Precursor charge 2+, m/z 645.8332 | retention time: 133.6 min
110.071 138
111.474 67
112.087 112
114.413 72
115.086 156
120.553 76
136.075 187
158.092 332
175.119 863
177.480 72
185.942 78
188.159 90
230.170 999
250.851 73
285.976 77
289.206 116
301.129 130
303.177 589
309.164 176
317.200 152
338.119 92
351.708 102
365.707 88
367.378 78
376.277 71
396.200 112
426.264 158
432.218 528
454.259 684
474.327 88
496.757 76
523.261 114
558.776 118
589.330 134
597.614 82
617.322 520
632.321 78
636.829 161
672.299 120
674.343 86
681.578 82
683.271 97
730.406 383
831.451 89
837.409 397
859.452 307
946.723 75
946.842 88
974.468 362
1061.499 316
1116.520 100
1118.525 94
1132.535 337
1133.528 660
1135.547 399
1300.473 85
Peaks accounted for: 110.071 = Imm-H, 112.087 = Imm-R-NH3, 136.075 = Imm-Y, 158.092 = y1-NH3, 175.119 = y1, 230.170 = tag ion, 289.206 = a1, 301.129 = int HY, 303.177 = y3, 317.200 = b1, 365.707 = b4(2+), 426.264 = a2, 432.218 = y4, 454.259 = b2, 523.261 = b7(2+), 558.776 = b8(2+), 589.330 = a3, 617.322 = b3, 636.829 = p-H2O(2+), 674.343 = y6, 730.406 = b4, 831.451 = a5, 837.409 = y7, 859.452 = b5, 974.468 = y8
Candidates, best first: {"(+229.16)-SHYLEEGAR": "confident, 99%"}
Modified residues: a TMT 6/10/11-plex tag on the N-terminus
Monoisotopic mass: 1289.6567 Da
Error: -3.8 ppm
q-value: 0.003
Protein: Cilia- and flagella-associated protein 45 (CFAP45, A8I9E8)
Location: 450-458
Measured neutral mass: 1289.652 Da

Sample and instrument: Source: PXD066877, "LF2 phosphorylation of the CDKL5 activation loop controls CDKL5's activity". The sample was taken from Chlamydomonas reinhardtii. Conditions of this sample: method: TMT 6-plex, Q Exactive Plus. Digestion: trypsin. Frag. method: HCD.